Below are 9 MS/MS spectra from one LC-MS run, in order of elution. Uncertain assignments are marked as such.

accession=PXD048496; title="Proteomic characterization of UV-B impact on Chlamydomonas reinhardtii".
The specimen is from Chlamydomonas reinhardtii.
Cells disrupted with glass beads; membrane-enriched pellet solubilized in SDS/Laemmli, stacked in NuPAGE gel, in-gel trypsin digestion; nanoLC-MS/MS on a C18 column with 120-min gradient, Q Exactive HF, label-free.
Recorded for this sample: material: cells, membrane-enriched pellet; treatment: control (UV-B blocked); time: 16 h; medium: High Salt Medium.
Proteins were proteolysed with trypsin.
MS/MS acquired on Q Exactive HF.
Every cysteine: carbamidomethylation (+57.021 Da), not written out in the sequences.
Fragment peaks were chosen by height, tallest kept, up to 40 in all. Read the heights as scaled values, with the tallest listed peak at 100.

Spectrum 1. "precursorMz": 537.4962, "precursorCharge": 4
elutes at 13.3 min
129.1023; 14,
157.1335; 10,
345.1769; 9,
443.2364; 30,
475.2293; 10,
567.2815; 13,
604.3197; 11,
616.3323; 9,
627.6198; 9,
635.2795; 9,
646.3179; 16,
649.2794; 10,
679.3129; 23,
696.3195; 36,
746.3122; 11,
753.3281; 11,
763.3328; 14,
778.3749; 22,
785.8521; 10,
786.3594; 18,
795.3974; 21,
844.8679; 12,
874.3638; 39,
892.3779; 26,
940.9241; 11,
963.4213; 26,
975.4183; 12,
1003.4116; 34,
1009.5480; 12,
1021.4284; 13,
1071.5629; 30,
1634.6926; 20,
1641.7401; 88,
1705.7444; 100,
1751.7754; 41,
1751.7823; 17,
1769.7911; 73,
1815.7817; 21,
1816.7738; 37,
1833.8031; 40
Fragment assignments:
129.1023 → y_1-H2O
157.1335 → a_2
567.2815 → y_4
696.3195 → y_5
753.3281 → y_11 2+
778.3749 → y_6-NH3
795.3974 → y_6
844.8679 → y_13-NH3 2+
1634.6926 → y_12
1641.7401 → y_13-CH4SO
1705.7444 → y_13
1815.7817 → y_14-H2O
1816.7738 → y_14-NH3
1833.8031 → y_14
Proposed peptides:
* LAEQAERYDEM(ox)VEEM(diox)KK (tentative, 40%)
Precursor neutral mass: 2145.956 Da

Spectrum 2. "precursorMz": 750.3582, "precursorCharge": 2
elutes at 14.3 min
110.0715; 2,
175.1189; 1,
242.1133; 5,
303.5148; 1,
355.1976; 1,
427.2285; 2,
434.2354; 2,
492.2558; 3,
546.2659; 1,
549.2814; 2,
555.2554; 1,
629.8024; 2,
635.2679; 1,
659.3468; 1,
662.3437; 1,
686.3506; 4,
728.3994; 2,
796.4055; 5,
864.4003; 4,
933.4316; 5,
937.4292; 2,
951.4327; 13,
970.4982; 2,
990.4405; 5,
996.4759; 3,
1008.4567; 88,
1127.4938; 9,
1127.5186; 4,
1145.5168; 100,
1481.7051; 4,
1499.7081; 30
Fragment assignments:
110.0715 → H immonium
175.1189 → y_1
242.1133 → b_2
355.1976 → b_3
434.2354 → y_4
492.2558 → b_4
549.2814 → b_5
629.8024 → y_12 2+
662.3437 → y_6
864.4003 → y_8
933.4316 → y_9-H2O
937.4292 → b_9
951.4327 → y_9
990.4405 → y_10-H2O
1008.4567 → y_10
1145.5168 → y_11
1499.7081 → p
Proposed peptides:
* (fo)-NVIHGSDSVESATR (good, 85%)
Modifications: formylation on the N-terminus
Monoisotopic mass: 1498.7012 Da
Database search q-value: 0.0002
Species: Chlamydomonas reinhardtii
Precursor neutral mass: 1498.702 Da

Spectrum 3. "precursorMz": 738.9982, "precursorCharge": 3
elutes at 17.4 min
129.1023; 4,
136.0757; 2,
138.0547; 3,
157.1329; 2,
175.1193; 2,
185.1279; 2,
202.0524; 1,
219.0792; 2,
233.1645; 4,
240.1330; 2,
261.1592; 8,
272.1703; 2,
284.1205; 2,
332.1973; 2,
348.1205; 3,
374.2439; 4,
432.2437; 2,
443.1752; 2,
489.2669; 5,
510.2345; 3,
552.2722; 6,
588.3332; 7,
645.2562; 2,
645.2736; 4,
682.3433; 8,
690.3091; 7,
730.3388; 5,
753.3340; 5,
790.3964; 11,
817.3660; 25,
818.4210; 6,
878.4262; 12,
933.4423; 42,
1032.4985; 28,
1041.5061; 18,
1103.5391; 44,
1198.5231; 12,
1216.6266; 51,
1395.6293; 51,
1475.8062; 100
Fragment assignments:
129.1023 → y_1-H2O
136.0757 → Y immonium
219.0792 → b_2
348.1205 → b_3
432.2437 → y_4
489.2669 → y_5
588.3332 → y_6
790.3964 → y_8
1395.6293 → y_13
Proposed peptides:
* AM(ox)EVDEKPTEDYSDVGGLDK at M+1 (good, 90%)
Modifications: oxidation on M2
Monoisotopic mass: 2212.9682 Da
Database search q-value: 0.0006
Species: Chlamydomonas reinhardtii
Precursor neutral mass: 2213.973 Da (M+1 peak)

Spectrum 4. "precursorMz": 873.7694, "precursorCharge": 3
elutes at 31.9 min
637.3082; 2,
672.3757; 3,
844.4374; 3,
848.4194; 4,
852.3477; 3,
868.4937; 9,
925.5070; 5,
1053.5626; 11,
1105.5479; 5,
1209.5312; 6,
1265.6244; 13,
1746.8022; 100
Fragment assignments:
672.3757 → y_8
868.4937 → y_10
925.5070 → y_11
1053.5626 → y_13
1209.5312 → b_16
Proposed peptides:
* GPSPSGGAAGAAGAAEVEGAGAGPVAAGGGLAR at M+1 (tentative, 60%)
Precursor neutral mass: 2618.286 Da (M+1 peak)

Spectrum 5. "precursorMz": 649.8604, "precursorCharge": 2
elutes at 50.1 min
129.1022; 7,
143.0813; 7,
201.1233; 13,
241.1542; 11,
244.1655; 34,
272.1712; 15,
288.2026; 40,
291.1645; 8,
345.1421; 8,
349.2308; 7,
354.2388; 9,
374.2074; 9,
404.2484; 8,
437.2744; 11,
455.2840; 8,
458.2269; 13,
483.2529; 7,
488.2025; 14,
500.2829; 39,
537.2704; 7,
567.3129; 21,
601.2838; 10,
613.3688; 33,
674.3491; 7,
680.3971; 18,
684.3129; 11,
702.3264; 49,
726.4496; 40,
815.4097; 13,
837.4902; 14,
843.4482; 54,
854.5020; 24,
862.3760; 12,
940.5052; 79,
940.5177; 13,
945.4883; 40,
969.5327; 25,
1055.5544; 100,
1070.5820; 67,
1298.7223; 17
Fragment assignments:
129.1022 → y_1-H2O
241.1542 → b_2
244.1655 → y_2
354.2388 → b_3
437.2744 → b_4-H2O
455.2840 → b_4
945.4883 → y_8
1055.5544 → b_9
1298.7223 → p
Proposed peptides:
* (fo)-VLLTLDEKDPK (fair, 75%)
Precursor neutral mass: 1297.706 Da

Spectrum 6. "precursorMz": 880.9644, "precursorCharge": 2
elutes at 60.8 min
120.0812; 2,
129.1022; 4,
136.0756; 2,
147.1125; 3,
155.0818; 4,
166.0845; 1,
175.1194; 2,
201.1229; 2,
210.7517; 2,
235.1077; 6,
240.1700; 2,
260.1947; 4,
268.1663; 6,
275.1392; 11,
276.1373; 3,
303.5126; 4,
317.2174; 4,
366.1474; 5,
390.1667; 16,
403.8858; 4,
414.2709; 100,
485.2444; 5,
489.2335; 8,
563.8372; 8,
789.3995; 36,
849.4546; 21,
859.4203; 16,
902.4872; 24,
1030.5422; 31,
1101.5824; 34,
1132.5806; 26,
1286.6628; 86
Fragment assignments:
120.0812 → F immonium
129.1022 → y_1-H2O
147.1125 → y_1
260.1947 → y_2
268.1663 → PGI internal
275.1392 → b_2
317.2174 → y_3
390.1667 → b_3
414.2709 → y_4
489.2335 → b_4
Proposed peptides:
* (fo)-FVDVM(ox)KEQNIVPGIK (good, 90%)
Modifications: formylation on the N-terminus and oxidation on M5
Monoisotopic mass: 1759.9179 Da
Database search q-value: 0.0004
Species: Chlamydomonas reinhardtii
Precursor neutral mass: 1759.914 Da

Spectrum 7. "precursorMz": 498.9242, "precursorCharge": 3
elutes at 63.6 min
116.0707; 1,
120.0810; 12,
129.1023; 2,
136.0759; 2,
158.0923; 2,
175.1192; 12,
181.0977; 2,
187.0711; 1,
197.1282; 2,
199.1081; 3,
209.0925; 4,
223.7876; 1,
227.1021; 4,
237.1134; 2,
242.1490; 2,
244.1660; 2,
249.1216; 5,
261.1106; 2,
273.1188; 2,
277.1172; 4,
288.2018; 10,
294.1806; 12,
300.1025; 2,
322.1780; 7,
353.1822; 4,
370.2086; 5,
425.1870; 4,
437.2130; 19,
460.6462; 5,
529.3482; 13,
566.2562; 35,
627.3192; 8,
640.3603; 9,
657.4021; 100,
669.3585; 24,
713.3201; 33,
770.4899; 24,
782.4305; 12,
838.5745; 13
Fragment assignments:
120.0810 → F immonium
158.0923 → y_1-NH3
175.1192 → y_1
187.0711 → GE internal
242.1490 → b_2
249.1216 → FE-CO internal
273.1188 → y_2-NH3
277.1172 → FE internal
353.1822 → b_3-NH3
370.2086 → b_3
437.2130 → y_3
566.2562 → y_4
627.3192 → y_10 2+
669.3585 → b_6
713.3201 → y_5
782.4305 → b_7
Proposed peptides:
* (ac)-KAQLGEIFEFDR (fair, 70%)
Precursor neutral mass: 1493.751 Da

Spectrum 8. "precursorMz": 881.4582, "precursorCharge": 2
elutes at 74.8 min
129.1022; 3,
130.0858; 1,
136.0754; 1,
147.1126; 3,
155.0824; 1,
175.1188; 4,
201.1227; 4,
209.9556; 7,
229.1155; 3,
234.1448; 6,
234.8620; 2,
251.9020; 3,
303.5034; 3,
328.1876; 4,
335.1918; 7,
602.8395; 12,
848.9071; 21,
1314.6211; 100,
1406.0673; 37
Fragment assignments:
129.1022 → y_1-H2O
130.0858 → y_1-NH3
147.1126 → y_1
201.1227 → a_2
229.1155 → b_2
234.1448 → y_2
328.1876 → b_3
335.1918 → y_3
602.8395 → y_10 2+
1314.6211 → b_11
Proposed peptides:
* (fo)-SIVDDLRPEFNITSK (good, 85%)
Modifications: formylation on the N-terminus
Monoisotopic mass: 1760.8945 Da
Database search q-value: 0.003
Species: Chlamydomonas reinhardtii
Precursor neutral mass: 1760.902 Da

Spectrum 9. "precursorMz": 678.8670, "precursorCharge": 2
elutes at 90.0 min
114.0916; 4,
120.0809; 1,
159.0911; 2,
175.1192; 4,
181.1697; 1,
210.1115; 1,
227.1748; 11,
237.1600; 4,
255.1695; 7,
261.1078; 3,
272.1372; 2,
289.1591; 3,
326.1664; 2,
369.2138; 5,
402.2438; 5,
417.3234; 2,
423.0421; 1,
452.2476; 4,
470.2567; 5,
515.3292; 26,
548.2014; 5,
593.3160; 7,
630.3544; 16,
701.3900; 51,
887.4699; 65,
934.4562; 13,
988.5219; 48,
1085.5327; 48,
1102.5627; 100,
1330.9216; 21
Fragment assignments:
114.0916 → a_1
159.0911 → W immonium
175.1192 → y_1
227.1748 → a_2
237.1600 → b_2-H2O
255.1695 → b_2
272.1372 → y_2-NH3
289.1591 → y_2
369.2138 → b_3
402.2438 → y_3
452.2476 → b_4-H2O
470.2567 → b_4
515.3292 → y_4
630.3544 → y_5
701.3900 → y_6
887.4699 → y_7
988.5219 → y_8
1085.5327 → y_9-NH3
1102.5627 → y_9
Proposed peptides:
* (ac)-VLNTWADIINR (good, 85%)
Modifications: acetylation on the N-terminus
Monoisotopic mass: 1355.7197 Da
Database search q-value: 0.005
Species: Chlamydomonas reinhardtii
Precursor neutral mass: 1355.719 Da